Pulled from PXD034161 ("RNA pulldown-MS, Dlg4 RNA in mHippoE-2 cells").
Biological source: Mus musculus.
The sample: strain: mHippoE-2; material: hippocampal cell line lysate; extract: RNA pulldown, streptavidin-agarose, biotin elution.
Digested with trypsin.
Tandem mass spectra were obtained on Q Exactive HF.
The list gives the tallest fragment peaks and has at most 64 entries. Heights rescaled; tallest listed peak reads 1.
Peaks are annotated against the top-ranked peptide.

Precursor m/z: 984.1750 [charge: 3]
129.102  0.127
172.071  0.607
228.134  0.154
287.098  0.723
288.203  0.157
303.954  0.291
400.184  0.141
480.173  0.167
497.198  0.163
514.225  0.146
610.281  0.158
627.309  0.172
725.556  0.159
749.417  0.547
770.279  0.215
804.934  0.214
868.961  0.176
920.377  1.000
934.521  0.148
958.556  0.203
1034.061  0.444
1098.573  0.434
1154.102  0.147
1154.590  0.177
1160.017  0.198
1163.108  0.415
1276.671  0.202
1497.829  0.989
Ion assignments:
y(13)	1497.83
b(3)	287.10
b(2)	172.07
y(13)++	749.42
y(18)++	1034.06
y(19)++	1098.57
y(14)-NH3++	804.93
y(15)-NH3++	868.96
b(6)	627.31
b(5)-NH3	497.20
b(6)-NH3	610.28
y(2)	288.20
internal IN	228.13
y(20)-NH3++	1154.10
b(5)	514.23
b(4)	400.18
ID: NGDINLQEAEIQQPDVLDNKESVILR, very likely
PTMs: none; Chemical formula: C125H208N36O46; Theoretical neutral mass: 2949.5043 Da; Precursor mass error: -0.4 ppm; Intensity explained: 62%; Protein match: Rho GTPase-activating protein 21 (Arhgap21, Q6DFV3); Protein positions: 707-732; Protein's organism: Mus musculus; Observed mass: 2949.503 Da; Order not fixed by the main ion series: N1-G2, A9-Q13, P14-I24, L25-R26